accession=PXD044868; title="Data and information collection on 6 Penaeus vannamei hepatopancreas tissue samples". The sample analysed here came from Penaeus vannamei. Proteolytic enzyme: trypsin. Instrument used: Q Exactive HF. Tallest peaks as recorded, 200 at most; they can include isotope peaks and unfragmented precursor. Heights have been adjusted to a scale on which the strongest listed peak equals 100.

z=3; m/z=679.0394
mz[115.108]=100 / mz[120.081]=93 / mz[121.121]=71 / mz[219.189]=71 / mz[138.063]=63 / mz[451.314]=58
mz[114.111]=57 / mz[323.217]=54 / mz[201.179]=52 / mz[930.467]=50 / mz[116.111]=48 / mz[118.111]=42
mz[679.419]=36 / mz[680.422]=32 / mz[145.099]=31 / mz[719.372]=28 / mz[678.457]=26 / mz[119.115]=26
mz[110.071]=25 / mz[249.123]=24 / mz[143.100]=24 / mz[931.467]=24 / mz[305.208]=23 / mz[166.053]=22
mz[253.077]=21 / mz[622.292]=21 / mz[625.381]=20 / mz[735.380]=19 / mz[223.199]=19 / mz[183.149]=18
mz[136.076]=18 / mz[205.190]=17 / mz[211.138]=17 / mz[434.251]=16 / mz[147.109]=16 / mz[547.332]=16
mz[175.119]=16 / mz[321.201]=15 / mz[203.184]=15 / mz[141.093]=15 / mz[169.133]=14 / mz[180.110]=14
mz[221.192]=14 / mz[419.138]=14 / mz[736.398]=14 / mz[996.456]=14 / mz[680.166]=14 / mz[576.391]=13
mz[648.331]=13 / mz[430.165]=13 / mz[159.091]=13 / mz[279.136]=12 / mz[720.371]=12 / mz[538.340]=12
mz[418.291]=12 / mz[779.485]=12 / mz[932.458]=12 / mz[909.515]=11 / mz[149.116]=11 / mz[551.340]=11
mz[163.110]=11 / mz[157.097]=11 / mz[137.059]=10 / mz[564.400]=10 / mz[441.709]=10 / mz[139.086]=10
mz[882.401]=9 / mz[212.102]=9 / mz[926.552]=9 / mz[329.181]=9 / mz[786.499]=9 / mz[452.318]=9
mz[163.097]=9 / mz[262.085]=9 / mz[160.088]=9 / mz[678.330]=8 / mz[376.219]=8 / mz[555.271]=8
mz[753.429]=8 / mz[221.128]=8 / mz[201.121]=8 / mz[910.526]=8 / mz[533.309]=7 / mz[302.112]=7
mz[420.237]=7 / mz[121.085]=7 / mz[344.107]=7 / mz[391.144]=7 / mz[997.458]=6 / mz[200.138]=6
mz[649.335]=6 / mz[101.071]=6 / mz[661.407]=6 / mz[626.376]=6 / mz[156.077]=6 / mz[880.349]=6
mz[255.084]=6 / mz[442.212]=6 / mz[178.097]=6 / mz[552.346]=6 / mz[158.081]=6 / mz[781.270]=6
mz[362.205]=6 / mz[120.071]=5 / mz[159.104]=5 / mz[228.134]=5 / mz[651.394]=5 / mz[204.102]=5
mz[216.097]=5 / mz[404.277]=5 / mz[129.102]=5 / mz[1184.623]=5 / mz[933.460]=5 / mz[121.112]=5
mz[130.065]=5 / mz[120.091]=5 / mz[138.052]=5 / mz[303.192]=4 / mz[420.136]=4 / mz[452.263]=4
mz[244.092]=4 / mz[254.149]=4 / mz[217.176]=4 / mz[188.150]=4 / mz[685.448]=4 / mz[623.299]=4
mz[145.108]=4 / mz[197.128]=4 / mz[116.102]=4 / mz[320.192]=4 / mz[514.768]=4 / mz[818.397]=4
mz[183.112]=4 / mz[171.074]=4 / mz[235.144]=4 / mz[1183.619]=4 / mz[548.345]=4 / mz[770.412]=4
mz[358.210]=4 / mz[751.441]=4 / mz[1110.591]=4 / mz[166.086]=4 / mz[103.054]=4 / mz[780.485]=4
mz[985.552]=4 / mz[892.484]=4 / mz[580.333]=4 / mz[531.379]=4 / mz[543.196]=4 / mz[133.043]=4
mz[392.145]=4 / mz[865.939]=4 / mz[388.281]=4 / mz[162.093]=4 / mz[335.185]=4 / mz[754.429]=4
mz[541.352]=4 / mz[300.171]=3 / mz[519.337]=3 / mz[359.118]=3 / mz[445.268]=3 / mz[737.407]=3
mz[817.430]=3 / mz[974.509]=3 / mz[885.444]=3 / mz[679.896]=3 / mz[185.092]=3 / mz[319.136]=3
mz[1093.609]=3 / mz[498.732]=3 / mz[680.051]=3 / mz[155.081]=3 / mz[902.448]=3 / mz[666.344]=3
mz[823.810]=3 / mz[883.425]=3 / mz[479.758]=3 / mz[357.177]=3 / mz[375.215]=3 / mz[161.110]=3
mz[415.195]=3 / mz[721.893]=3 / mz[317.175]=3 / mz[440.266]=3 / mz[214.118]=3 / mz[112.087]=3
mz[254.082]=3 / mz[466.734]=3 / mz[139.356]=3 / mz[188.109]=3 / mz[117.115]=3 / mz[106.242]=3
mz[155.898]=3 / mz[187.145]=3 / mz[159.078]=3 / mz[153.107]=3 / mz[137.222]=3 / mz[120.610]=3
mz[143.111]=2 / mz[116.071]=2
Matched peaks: 114.111 reporter ion, 115.108 reporter ion, 116.102 reporter ion, 116.111 reporter ion, 117.115 reporter ion, 118.111 reporter ion, 119.115 reporter ion, 121.112 reporter ion, 121.121 reporter ion, 305.208 intact tag, 420.237 b1, 451.314 y1, 452.318 y1 M+1, 564.400 y2, 622.292 b3, 623.299 b3 M+1, 661.407 y3-17, 735.380 b4, 779.485 y4, 780.485 y4 M+1, 882.401 b5, 926.552 y5, 932.458 b6-64, 933.460 b6-64 M+1, 996.456 b6, 997.458 b6 M+1
Best candidate: (itraq8)-DSDIM(ox)NLFTNIK(itraq8)
Est. probability: 90%
Close rivals: -
Mods: an iTRAQ 8-plex tag on the N-terminus, oxidation on M5 and an iTRAQ 8-plex tag on K12
Cleavages seen: 9 of 11
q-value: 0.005
Source protein: Dehydrogenase/reductase SDR family member 11 (C7M84_023517, A0A423U3N2)
Location: 67-78
Measured neutral mass: 2034.096 Da
Order taken from the database: S2-D3, T9-N10